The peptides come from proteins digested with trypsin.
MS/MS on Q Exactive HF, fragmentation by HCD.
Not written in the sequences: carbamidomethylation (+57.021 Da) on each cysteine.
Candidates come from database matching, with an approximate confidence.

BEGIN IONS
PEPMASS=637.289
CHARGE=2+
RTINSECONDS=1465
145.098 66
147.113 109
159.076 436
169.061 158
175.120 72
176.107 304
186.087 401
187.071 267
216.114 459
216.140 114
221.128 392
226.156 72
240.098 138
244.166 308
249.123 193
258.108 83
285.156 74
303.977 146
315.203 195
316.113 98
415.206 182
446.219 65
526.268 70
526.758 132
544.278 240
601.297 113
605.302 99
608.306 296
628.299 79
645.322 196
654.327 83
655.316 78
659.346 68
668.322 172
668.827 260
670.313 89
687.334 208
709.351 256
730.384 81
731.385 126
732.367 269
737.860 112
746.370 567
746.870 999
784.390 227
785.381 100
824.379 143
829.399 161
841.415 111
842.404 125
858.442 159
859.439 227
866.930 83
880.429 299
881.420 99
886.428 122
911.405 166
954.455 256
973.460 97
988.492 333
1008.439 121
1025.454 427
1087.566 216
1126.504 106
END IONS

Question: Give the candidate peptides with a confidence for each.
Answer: FTNSDTPNSYK
Assignment confidence: 0.99

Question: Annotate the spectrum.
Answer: 147.113: y1, 221.128: a2, 249.123: b2, 608.306: y5, 709.351: y6, 824.379: y7, 911.405: y8, 1025.454: y9, 1126.504: y10